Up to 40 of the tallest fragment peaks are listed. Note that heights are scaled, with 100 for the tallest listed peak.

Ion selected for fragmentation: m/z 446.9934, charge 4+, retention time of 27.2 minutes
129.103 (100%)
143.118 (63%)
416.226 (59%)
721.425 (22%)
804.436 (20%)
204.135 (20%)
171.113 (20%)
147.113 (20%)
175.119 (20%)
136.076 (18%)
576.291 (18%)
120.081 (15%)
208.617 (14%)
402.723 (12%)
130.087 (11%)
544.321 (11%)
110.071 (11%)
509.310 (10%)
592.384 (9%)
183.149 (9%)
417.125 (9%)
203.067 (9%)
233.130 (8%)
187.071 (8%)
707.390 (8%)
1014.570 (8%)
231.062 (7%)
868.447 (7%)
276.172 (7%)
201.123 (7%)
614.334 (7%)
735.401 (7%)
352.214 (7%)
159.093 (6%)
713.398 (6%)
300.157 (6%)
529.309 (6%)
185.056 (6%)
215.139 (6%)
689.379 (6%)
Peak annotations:
136.076,Y immonium
175.119,y1
201.123,a2
208.617,y4^2+
300.157,GEI internal
402.723,y7^2+
416.226,y4
417.125,DDGE internal
544.321,y5
689.379,y6-18
707.390,y6
804.436,y7
868.447,b8
1014.570,y9
Candidate sequences:
1. IDDGEIKPIPYKPGSR, 99%
Formula: C80H129N21O25; Calculated mass: 1783.9468 Da; Error: -1.3 ppm; Backbone bonds with an ion: 7 of 15; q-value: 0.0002; Measured neutral mass: 1783.944 Da

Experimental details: Proteins were cut into peptides with trypsin. Frag. method: HCD.